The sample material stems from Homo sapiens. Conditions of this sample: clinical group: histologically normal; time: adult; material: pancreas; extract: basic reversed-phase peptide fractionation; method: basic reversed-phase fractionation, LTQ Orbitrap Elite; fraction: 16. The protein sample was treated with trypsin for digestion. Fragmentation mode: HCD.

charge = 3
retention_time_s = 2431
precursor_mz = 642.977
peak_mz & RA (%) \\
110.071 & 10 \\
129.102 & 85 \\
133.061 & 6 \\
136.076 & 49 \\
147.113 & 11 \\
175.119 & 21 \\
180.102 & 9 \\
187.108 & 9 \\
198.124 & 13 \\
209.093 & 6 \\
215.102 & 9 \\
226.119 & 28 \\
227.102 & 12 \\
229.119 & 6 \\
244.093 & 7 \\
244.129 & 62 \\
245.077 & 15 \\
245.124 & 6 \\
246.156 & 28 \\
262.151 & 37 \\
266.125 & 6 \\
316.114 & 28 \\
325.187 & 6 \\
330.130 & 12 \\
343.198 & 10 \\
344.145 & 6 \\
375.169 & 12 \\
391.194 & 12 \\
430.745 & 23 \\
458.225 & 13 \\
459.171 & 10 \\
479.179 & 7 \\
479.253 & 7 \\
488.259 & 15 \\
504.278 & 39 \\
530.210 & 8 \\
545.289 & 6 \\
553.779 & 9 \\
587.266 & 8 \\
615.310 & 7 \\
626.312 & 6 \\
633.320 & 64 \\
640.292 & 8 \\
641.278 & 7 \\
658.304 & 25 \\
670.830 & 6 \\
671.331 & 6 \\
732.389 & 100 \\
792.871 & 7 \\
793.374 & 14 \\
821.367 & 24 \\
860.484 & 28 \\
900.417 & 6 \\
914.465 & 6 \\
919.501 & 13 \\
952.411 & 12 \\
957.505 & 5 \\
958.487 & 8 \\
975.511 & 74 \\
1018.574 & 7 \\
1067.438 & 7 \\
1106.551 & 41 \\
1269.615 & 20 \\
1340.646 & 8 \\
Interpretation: KDVDEAYMN[Deamidated]KVELESR [firm, 99%]
Modified residues: deamidation on N9
Molecular formula: C81H131N21O31S
Calculated monoisotopic mass: 1925.9041 Da
Intensity explained: 81%
Cleavages seen: 14 of 15
Protein's organism: Homo sapiens
Measured neutral mass: 1925.909 Da
Annotation: immonium Y at 136.076 | y1 at 175.119 | int. DV-CO at 187.108 | int. DV at 215.102 | b2-H2O at 226.119 | b2-NH3 at 227.102 | int. VE at 229.119 | b2 at 244.129 | int. DE at 245.077 | y2-NH3 at 245.124 | y2 at 262.151 | int. DEA at 316.114 | b3-H2O at 325.187 | int. DVD at 330.130 | b3 at 343.198 | int. VDE at 344.145 | int. MN[Deamidated]K at 375.169 | y3 at 391.194 | y7 2+ at 430.745 | b4 at 458.225 | int. DVDE at 459.171 | int. DEAY at 479.179 | y8-H2O 2+ at 479.253 | y8 2+ at 488.259 | y4 at 504.278 | y9 2+ at 553.779 | b5 at 587.266 | y5-H2O at 615.310 | y10-H2O 2+ at 626.312 | y5 at 633.320 | b6-H2O at 640.292 | b6-NH3 at 641.278 | b6 at 658.304 | y11 2+ at 670.830 | y11 2+ 13C at 671.331 | y6 at 732.389 | y13 2+ at 792.871 | a7 at 793.374 | b7 at 821.367 | y7 at 860.484 | b8 at 952.411 | y8-H2O at 957.505 | y8-NH3 at 958.487 | y8 at 975.511 | b9 at 1067.438 | y9 at 1106.551 | y10 at 1269.615 | y11 at 1340.646